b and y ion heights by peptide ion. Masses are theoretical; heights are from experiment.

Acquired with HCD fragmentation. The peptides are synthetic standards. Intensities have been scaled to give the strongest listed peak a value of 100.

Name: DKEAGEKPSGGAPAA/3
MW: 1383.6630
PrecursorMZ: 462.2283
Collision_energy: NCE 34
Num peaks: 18
161.09 12 y2
244.13 24 b2
258.14 33 y3
329.18 2 y4
373.17 19 b3
444.21 17 b4
471.24 2 y11^2
500.24 4 b10^2
501.23 4 b5
506.76 5 y12^2
528.75 19 b11^2
564.27 100 b12^2
612.80 11 b13^2
627.31 5 y8
630.27 19 b6
648.31 9 b14^2
758.37 6 b7
1127.53 8 b12

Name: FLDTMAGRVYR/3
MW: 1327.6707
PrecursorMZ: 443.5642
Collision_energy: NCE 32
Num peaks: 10
175.12 10 y1
261.16 4 b2
325.69 1 y5^2
338.18 1 y2
361.21 3 y6^2
426.73 6 y7^2
437.25 2 y3
477.25 53 y8^2
534.77 100 y9^2
591.31 40 y10^2

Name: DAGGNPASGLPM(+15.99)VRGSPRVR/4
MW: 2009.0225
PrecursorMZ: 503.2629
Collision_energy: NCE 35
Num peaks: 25
175.12 35 y1
187.07 39 b2
244.09 18 b3
264.17 2 y4^2
274.19 3 y2
301.11 19 b4
390.89 19 y10^3
414.25 4 y7^2
415.16 14 b5
428.58 4 y11^3
447.59 22 y12^3
476.60 48 y13^3
500.28 31 y14^3
532.63 100 y15^3
537.30 3 y9^2
570.65 1 y16^3
585.83 42 y10^2
608.66 4 y18^3
632.34 3 y19^3
642.37 5 y11^2
670.88 21 y12^2
671.39 16 y6
714.40 65 y13^2
749.92 37 y14^2
798.44 10 y15^2

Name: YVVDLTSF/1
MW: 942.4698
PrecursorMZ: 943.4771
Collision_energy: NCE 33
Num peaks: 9
166.09 5 y1
253.12 15 y2
263.14 100 b2
354.17 9 y3
362.21 13 b3
467.25 2 y4
477.23 64 b4
590.32 8 b5
691.37 5 b6

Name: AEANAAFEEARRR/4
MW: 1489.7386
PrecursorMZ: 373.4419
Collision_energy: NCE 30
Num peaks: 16
175.12 29 y1
201.09 30 b2
272.12 7 b3
279.68 12 y4^2
321.84 8 y7^3
344.20 15 y5^2
345.52 3 y8^3
386.17 8 b4
408.73 33 y6^2
457.20 10 b5
482.26 100 y7^2
487.32 2 y3
517.78 52 y8^2
553.30 45 y9^2
610.32 23 y10^2
645.84 3 y11^2

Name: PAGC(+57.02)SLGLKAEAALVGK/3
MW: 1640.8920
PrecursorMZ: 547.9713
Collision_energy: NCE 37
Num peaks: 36
147.11 26 y1
169.10 31 b2
204.13 100 y2
226.12 15 b3
303.20 47 y3
386.15 13 b4
416.29 13 y4
443.77 7 y9^2
473.18 12 b5
478.26 7 b10^2
487.32 10 y5
542.78 6 b11^2
558.36 14 y6
578.29 7 b12^2
585.37 7 y12^2
586.27 6 b6
613.81 5 b13^2
628.88 5 y13^2
643.29 10 b7
687.40 12 y7
708.90 3 y14^2
737.41 11 y15^2
756.37 14 b8
758.44 32 y8
772.93 17 y16^2
884.47 4 b9
886.54 15 y9
955.50 4 b10
999.62 3 y10
1056.64 12 y11
1084.55 2 b11
1155.58 2 b12
1169.73 2 y12
1226.62 5 b13
1256.76 2 y13
1339.70 1 b14

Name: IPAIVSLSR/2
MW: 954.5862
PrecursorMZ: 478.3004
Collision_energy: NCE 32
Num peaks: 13
175.12 4 y1
211.14 13 b2
262.15 3 y2
282.18 40 b3
337.71 1 y6^2
375.24 5 y3
395.27 3 b4
421.76 100 y8^2
462.27 43 y4
561.34 76 y5
674.42 65 y6
745.46 85 y7
842.51 36 y8

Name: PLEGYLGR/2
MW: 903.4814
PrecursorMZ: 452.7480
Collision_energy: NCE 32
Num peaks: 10
175.12 12 y1
211.14 23 b2
232.14 5 y2
340.19 4 b3
345.22 5 y3
397.21 1 b4
508.29 4 y4
565.31 51 y5
694.35 100 y6
807.44 62 y7

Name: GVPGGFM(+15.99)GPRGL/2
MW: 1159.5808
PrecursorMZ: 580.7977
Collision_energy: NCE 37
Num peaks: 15
132.10 1 y1
157.10 5 b2
189.12 1 y2
323.67 2 y6^2
397.20 2 y7^2
442.28 8 y4
454.23 2 y9^2
499.30 41 y5
502.75 100 y10^2
646.33 19 y6
719.32 1 b8
793.40 7 y7
850.42 26 y8
907.45 73 y9
1004.50 16 y10

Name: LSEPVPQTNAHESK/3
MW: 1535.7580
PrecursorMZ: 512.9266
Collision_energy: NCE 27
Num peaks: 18
201.12 10 b2
234.14 4 y2
330.17 2 b3
363.19 1 y3
457.72 1 y8^2
500.25 2 y4
506.25 100 y9^2
526.29 2 b5
555.78 5 y10^2
571.28 1 y5
604.31 31 y11^2
668.83 5 y12^2
685.33 3 y6
712.34 8 y13^2
786.37 6 y7
914.43 2 y8
1011.49 34 y9
1207.61 1 y11